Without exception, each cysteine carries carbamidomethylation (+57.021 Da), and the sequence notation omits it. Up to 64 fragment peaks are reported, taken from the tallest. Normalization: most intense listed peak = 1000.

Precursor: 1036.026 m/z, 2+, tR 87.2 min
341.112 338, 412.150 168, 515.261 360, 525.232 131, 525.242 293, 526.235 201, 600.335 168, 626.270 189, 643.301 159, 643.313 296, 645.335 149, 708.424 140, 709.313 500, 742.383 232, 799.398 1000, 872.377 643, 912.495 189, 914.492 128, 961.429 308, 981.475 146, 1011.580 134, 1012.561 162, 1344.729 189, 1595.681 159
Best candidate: GN[Ammonia-loss]GEALTTYAVVLGVQPQDR 70%
Marked peaks:
ion	m/z
y4+	515.261
y5+	643.313
y6+	742.383
y7+	799.398
y8+	912.495
y12+	1344.729
b4+	341.112
b5+	412.150
b6+	525.232
b7+	626.270
b10+	961.429
b8-H2O+	709.313
b9-H2O+	872.377

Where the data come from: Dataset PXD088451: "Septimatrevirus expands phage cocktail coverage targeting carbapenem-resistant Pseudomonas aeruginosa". Cleavage enzyme: trypsin. The mass spectrometer used for acquisition was timsTOF HT.